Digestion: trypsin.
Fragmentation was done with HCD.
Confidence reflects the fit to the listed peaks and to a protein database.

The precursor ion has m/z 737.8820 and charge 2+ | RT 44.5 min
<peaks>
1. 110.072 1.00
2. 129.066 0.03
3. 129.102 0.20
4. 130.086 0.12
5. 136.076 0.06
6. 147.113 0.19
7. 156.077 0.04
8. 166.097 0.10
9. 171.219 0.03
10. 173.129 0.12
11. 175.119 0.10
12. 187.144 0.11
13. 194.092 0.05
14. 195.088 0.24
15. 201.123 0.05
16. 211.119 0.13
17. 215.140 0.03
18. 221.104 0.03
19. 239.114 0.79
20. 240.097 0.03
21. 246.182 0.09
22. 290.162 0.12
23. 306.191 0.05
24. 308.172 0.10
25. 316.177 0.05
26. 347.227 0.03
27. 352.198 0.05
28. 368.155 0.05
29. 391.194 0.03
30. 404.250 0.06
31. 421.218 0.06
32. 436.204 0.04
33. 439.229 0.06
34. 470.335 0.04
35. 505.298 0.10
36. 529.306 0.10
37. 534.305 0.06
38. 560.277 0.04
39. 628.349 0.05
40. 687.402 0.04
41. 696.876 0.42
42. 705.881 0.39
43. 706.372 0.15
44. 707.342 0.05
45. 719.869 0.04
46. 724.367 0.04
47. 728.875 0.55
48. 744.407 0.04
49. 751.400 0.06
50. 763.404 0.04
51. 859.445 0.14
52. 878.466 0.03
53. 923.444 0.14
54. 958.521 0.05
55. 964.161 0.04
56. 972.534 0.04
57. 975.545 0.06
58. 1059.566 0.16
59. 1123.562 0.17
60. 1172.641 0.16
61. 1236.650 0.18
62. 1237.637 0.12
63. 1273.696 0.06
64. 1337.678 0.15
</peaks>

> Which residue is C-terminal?
K, lysine.

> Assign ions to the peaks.
147.113 [y1]; 246.182 [y2]; 347.227 [y3]; 404.250 [y4]; 505.298 [y5]; 751.400 [y7]; 923.444 [y9]; 1123.562 [y11]; 1236.650 [y12]; 239.114 [b2]; 352.198 [b3]; 439.229 [b4]; 724.367 [b7]; 436.204 [b8²⁺]; 129.102 [y1-H2O]; 130.086 [y1-NH3]; 687.402 [y7-CH4SO]; 972.534 [y10-CH4SO]; 1059.566 [y11-CH4SO]; 1273.696 [y13-CH4SO]; 221.104 [b2-H2O]; 421.218 [b4-H2O]; 534.305 [b5-H2O]; 211.119 [a2]; 705.881 [p-CH4SO²⁺]; 728.875 [p-H2O²⁺]; 173.129 [internal LS-CO]; 187.144 [internal TL-CO]; 201.123 [internal LS]; 215.140 [internal TL]; 110.072 [imm H]

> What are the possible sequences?
- HTLSIGDM[Oxidation]VTGTVK (confidence 99%)

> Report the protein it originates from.
Protein RRP5 homolog (PDCD11, Q14690), residues 1031 to 1044.